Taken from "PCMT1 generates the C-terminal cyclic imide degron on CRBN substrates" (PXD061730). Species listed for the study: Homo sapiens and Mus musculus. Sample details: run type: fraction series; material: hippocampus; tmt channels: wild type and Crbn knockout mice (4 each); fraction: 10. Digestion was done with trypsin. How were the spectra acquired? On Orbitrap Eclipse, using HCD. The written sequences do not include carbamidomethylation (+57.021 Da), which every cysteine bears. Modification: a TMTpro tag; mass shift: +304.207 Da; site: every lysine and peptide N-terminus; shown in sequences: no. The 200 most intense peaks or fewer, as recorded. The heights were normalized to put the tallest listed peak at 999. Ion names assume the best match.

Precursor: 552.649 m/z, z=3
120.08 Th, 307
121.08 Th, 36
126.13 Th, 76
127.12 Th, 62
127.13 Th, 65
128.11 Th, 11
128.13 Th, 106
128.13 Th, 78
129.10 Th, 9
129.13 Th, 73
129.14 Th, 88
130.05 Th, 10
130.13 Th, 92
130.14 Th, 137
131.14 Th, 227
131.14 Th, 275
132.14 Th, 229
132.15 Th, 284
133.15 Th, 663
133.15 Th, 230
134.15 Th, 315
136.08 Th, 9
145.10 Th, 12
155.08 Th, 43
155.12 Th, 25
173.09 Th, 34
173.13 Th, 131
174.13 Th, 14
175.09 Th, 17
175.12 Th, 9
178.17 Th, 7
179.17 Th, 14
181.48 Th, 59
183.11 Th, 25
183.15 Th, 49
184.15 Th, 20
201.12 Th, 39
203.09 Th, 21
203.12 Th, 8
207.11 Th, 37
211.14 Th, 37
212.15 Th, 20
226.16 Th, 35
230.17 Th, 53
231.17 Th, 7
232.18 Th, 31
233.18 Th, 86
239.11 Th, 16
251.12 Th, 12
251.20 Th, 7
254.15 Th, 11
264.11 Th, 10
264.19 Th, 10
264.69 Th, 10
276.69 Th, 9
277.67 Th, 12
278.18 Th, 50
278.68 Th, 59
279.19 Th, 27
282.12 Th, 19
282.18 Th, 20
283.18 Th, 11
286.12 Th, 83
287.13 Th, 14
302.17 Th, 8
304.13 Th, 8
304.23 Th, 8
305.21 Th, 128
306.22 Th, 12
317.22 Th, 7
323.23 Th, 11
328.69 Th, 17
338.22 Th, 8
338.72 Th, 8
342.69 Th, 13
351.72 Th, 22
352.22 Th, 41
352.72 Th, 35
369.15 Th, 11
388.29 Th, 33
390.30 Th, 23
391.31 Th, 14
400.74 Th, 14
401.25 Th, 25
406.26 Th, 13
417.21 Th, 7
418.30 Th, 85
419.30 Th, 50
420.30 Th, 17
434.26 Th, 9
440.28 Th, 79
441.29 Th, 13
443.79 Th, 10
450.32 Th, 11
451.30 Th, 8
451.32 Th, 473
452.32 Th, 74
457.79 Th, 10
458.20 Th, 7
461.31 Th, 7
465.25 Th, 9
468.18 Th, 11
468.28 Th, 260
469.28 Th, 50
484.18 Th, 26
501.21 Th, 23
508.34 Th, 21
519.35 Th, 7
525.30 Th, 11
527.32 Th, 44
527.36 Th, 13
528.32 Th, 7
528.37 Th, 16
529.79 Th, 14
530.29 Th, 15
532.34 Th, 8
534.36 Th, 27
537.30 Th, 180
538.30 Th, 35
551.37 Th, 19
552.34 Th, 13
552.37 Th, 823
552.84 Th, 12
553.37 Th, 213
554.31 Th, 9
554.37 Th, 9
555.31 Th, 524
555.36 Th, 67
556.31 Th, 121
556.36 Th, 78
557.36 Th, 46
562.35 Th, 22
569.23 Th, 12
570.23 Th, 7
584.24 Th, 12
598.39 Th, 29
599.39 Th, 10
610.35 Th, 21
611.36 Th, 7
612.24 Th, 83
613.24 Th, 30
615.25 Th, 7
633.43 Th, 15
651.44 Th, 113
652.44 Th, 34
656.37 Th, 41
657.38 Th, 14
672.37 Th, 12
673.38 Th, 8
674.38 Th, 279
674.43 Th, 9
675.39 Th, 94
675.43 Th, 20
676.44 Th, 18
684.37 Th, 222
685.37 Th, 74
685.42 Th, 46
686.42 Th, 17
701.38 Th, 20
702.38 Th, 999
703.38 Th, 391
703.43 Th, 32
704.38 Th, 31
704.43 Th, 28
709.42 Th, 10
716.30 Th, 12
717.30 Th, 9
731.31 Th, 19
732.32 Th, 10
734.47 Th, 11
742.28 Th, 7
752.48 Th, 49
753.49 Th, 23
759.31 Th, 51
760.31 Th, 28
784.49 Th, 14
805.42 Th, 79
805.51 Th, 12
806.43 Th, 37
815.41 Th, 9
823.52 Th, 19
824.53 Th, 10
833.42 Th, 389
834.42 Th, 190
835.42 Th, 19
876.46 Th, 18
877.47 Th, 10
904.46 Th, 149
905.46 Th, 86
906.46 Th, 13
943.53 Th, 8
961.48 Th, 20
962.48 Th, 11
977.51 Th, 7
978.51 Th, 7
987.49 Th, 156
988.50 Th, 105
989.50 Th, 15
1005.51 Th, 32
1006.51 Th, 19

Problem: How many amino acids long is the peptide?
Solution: 9 residues long.

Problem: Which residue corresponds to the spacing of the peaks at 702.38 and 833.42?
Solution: Difference 131.04, in line with methionine (M) (residue mass 131.04).

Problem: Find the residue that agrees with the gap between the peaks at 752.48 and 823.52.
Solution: Subtraction gives 71.04, which matches the residue mass of alanine (A) (71.04).

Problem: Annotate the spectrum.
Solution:
y1 +K 451.32
y2(2+) +T 276.69
y3 +V 651.44
y4 +T 752.48
y5 +A 823.52
b1 +Y 468.28
b2 +S 555.31
b3 +F 702.38
b4 +M 833.42
b5 +A 904.46
b6 +T 1005.51
y2-H2O 534.36
y3-H2O 633.43
y3-H2O(2+) 317.22
y4-H2O 734.47
y5-H2O 805.51
b2-H2O 537.30
b3-H2O 684.37
b4-H2O 815.41
b6-H2O 987.49
a1 440.28
a2 527.32
a3 674.38
a4 805.42
a5 876.46
a6 977.51
internal AT-CO 145.10
internal AT-H2O 155.08
internal AT 173.09
internal TV-CO 173.13
internal MA-CO 175.09
internal TV-H2O 183.11
internal TV 201.12
internal MA 203.09
internal MAT-H2O 286.12
internal TVT 302.17
internal MAT 304.13
imm(F) 120.08
imm(Y) 136.08
whole tag 305.21
reporter ion 126.13
reporter ion 127.12
reporter ion 127.13
reporter ion 128.13
reporter ion 128.13
reporter ion 129.13
reporter ion 129.14
reporter ion 130.13
reporter ion 130.14
reporter ion 131.14
reporter ion 131.14
reporter ion 132.14
reporter ion 132.15
reporter ion 133.15
reporter ion 133.15
reporter ion 134.15
imm(F) 13C 121.08
internal TV-CO 13C 174.13
internal MAT-H2O 13C 287.13
whole tag 13C 306.22
a1 13C 441.29
y1 13C 452.32
b1 13C 469.28
a2 13C 528.32
b2-H2O 13C 538.30
b2 13C 556.31
y3 13C 652.44
a3 13C 675.39
b3-H2O 13C 685.37
b3 13C 703.38
b3 13C2 704.38
y4 13C 753.49
a4 13C 806.43
y5 13C 824.53
b4 13C 834.42
b4 13C2 835.42
a5 13C 877.47
b5 13C 905.46
b5 13C2 906.46
a6 13C 978.51
b6-H2O 13C 988.50
b6-H2O 13C2 989.50
b6 13C 1006.51

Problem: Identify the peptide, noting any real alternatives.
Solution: {"YSFMATVTK": "secure"}

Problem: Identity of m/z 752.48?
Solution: The peak at m/z 752.48 comes from y4, that is, the last 4 residues (TVTK), charge 1+.

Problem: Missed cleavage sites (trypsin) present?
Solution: It has none.

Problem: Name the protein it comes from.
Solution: S-adenosylhomocysteine hydrolase-like protein 1 (AHCYL1, O43865, Homo sapiens), residues 28 to 36.

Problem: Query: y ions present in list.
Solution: y1, y2, y3, y4 and y5.